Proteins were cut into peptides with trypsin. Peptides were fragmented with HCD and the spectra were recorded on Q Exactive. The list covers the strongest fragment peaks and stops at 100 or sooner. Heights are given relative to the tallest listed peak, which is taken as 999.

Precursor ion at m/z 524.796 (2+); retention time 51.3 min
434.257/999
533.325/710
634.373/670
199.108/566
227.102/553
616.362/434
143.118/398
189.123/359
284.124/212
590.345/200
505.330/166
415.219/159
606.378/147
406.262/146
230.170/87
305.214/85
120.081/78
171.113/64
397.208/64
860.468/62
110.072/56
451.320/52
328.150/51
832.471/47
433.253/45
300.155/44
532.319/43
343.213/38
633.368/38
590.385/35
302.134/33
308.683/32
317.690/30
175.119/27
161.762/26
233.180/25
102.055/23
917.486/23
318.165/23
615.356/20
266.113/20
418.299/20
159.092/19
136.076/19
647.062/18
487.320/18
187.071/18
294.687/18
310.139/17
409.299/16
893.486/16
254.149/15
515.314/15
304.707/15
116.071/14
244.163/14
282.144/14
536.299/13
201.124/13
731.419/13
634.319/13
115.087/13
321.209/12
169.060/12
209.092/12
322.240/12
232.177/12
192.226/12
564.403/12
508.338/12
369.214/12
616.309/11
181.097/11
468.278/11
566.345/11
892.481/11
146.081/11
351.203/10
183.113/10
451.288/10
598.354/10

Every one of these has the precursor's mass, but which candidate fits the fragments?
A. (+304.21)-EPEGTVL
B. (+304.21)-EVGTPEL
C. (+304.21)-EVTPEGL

Candidate C. Match counts for b and y ions: 2 for A, 4 for B and 9 for C.

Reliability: confident, 99%
Annotated peaks: 102.06 immonium E, 169.06 internal-EG-H2O, 171.11 y2-H2O, 181.10 internal-TP-H2O, 183.11 internal-VT-H2O, 187.07 internal-EG, 189.12 y2, 199.11 internal-TP, 201.12 internal-VT, 209.09 internal-PE-H2O, 227.10 internal-PE, 266.11 internal-PEG-H2O, 284.12 internal-PEG, 300.16 y3-H2O, 305.21 cleaved tag, 310.14 internal-TPE-H2O, 318.17 y3, 328.15 internal-TPE, 397.21 y4-H2O, 406.26 a1, 415.22 y4, 434.26 b1, 505.33 a2, 515.31 b2-H2O, 533.33 b2, 606.38 a3, 616.36 b3-H2O, 634.37 b3, 731.42 b4, 832.47 a5, 860.47 b5, 917.49 b6